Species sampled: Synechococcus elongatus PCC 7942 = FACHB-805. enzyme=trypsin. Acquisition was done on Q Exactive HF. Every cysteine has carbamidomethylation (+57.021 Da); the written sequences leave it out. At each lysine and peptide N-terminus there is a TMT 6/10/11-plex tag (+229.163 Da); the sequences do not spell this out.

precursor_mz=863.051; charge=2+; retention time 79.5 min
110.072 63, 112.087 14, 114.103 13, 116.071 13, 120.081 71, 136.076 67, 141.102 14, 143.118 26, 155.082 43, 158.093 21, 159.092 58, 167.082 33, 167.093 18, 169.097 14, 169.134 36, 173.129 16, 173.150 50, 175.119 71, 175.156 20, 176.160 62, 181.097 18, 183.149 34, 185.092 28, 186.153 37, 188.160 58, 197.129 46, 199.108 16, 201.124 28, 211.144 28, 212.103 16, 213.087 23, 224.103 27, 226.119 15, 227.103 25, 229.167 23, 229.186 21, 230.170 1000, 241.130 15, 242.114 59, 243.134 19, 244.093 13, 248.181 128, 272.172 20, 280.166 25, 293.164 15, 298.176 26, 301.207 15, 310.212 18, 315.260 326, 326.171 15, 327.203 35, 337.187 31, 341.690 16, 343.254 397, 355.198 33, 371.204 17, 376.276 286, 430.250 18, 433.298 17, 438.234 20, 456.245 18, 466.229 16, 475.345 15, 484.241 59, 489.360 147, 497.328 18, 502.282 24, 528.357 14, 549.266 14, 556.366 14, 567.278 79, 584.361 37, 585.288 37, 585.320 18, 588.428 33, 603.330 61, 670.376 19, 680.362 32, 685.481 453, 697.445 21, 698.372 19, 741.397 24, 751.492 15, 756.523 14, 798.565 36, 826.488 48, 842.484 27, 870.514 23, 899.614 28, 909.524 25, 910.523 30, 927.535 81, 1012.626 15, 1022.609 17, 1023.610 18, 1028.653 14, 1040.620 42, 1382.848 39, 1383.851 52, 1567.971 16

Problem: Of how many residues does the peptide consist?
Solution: Residue count: 12.

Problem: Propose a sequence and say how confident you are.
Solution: LPGSLETIPVLK [high, 99%]

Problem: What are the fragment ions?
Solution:
- 376.276: y1
- 489.360: y2
- 588.428: y3
- 685.481: y4
- 798.565: y5
- 899.614: y6
- 1028.653: y7
- 1382.848: y11
- 343.254: b1
- 497.328: b3
- 584.361: b4
- 697.445: b5
- 826.488: b6
- 927.535: b7
- 1040.620: b8
- 909.524: b7-18
- 1022.609: b8-18
- 315.260: a1
- 556.366: a4
- 1012.626: a8
- 224.103: int. PGS-18
- 242.114: int. PGS
- 310.212: int. IPV
- 355.198: int. PGSL
- 484.241: int. PGSLE
- 585.288: int. PGSLET
- 230.170: intact tag
- 1023.610: b8-18 iso1
- 1383.851: y11 iso1

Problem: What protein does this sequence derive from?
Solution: Aconitate hydratase B (Synpcc7942_0903, Q31PT6), residues 207 to 218.